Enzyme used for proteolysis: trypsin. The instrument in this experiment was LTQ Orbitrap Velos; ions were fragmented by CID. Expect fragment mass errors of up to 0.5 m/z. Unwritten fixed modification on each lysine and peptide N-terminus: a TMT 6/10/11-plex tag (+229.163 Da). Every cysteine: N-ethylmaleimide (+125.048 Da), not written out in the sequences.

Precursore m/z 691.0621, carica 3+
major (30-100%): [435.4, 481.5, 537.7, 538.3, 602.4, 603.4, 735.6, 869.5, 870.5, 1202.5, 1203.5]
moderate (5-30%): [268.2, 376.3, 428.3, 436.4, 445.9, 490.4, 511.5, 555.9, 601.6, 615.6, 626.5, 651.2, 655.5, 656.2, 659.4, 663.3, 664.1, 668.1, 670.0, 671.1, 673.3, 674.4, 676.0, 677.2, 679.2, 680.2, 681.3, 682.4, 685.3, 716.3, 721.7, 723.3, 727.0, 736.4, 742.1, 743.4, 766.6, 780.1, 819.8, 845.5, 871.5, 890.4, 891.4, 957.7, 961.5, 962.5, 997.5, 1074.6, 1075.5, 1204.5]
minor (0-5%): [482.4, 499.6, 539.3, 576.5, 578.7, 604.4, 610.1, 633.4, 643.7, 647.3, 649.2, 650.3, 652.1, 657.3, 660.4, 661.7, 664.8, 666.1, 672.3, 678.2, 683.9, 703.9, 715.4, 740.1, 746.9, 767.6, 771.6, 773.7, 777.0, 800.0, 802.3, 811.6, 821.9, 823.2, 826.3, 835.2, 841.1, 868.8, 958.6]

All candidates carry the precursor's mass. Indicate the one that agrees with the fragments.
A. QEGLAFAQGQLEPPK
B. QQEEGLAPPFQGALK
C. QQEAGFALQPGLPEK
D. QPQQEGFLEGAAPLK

Best fit: C
b and y ions that find a matching peak: 6 for A, 3 for B, 15 for C and 3 for D.

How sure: firm
Peaks accounted for:
y1	376.3
y3	602.4
y4	715.4
y6	869.5
y6²⁺	435.4
y7	997.5
y8²⁺	555.9
y10²⁺	664.8
b5	743.4
b6	890.4
b6²⁺	445.9
b7	961.5
b7²⁺	481.5
b8	1074.6
b8²⁺	537.7
b9	1202.5
b9²⁺	601.6
b10²⁺	650.3
b11²⁺	679.2
b12²⁺	735.6
b11-H2O²⁺	670.0
y3 M+1	603.4
y6 M+1	870.5
b7 M+1	962.5
b9 M+1	1203.5